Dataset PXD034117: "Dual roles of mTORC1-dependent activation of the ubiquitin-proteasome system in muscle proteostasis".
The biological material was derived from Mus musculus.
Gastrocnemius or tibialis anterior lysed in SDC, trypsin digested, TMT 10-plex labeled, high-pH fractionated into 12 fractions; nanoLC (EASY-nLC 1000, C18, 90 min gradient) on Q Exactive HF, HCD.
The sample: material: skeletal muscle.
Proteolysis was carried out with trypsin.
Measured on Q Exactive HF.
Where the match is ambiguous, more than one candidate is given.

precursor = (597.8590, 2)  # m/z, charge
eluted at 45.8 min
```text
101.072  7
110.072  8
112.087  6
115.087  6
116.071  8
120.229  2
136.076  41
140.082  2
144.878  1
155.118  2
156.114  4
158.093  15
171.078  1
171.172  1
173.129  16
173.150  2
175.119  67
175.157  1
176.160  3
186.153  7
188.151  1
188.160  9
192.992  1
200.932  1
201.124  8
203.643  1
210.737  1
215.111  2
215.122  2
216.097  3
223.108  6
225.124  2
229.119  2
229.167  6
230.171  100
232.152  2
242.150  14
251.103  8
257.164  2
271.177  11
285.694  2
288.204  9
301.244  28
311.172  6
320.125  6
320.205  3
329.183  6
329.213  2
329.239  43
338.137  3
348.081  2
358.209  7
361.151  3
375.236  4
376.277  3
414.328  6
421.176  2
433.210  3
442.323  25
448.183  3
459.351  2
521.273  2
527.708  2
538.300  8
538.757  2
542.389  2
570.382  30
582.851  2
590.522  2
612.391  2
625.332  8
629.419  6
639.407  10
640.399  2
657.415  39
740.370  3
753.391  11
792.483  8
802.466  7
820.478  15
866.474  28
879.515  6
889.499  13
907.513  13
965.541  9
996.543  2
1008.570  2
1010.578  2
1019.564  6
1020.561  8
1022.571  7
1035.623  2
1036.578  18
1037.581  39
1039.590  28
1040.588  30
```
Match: [+229.1629]-VIQSYSIR
How sure: confident, 99%
PTMs: a TMT 6/10/11-plex tag on the N-terminus; Molecular formula: C51[13C]4H92N13[15N]O15; Explained intensity: 71%; Neutral mass: 1193.703 Da; Residues whose order the peaks leave open: none
Peak assignments:
y1	175.119
y2	288.204
y3	375.236
y4	538.300
y5	625.332
y6	753.391
y7	866.474
b1	329.239
b2	442.323
b3	570.382
b4	657.415
b5	820.478
b6	907.513
y1-NH3	158.093
y2-NH3	271.177
y3-NH3	358.209
y4-NH3	521.273
b4-H2O	639.407
b5-H2O	802.466
b6-H2O	889.499
a1	301.244
a2	414.328
a3	542.389
a4	629.419
a5	792.483
a6	879.515
int SI-CO	173.129
int SI	201.124
int QS	216.097
int SY-CO	223.108
int IQ	242.150
int SY	251.103
int IQS-H2O	311.172
int SYS-H2O	320.125
int IQS	329.183
int SYS	338.137
imm(Q)	101.072
imm(R-NH3)	112.087
imm(Y)	136.076
tag ion	230.171